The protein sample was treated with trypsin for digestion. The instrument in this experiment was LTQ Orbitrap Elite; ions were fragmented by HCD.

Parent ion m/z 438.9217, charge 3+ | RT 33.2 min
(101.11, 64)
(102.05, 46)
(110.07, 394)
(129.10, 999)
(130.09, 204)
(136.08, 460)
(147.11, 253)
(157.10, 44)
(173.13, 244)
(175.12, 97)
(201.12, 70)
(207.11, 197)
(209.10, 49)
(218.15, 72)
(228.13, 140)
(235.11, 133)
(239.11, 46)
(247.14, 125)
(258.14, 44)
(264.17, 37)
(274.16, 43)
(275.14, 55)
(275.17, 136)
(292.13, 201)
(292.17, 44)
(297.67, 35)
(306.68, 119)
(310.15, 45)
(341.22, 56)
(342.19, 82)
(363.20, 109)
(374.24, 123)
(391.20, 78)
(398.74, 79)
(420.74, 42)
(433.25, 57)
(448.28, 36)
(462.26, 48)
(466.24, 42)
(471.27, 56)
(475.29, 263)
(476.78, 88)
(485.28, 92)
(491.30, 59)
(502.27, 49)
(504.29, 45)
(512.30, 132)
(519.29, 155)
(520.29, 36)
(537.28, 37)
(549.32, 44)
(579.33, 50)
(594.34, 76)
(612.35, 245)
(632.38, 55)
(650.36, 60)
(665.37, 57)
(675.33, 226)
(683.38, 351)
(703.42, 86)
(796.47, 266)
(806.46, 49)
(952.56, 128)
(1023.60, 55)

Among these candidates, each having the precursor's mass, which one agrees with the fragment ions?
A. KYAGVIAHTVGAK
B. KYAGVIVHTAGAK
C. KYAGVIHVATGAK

The answer is A. Matching the b and y ions to the spectrum gives 23 for A, 18 for B and 17 for C.

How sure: 99%
Ions assigned:
y1+: 147.11
y2+: 218.15
y3+: 275.17
y4+: 374.24
y5+: 475.29
y6+: 612.35
y6++: 306.68
y7+: 683.38
y7++: 342.19
y8+: 796.47
y8++: 398.74
y9++: 448.28
y10+: 952.56
y10++: 476.78
y11+: 1023.60
y11++: 512.30
b2+: 292.17
b3+: 363.20
b5+: 519.29
b6+: 632.38
b7+: 703.42
b8++: 420.74
b9++: 471.27
y1-H2O+: 129.10
y1-NH3+: 130.09
y2-NH3+: 201.12
y3-NH3+: 258.14
y6-H2O+: 594.34
y6-H2O++: 297.67
y7-H2O+: 665.37
b2-H2O+: 274.16
b2-NH3+: 275.14
b5-NH3+: 502.27
b9-H2O++: 462.26
a1+: 101.11
a2+: 264.17
a5+: 491.30
parent-NH3+++: 433.25
internal GV: 157.10
internal YA-CO: 207.11
internal AH: 209.10
internal AGV: 228.13
internal YA: 235.11
internal HT: 239.11
internal YAG: 292.13
internal AHT: 310.15
internal AGVI: 341.22
internal YAGV: 391.20
Imm-H: 110.07
Imm-Y: 136.08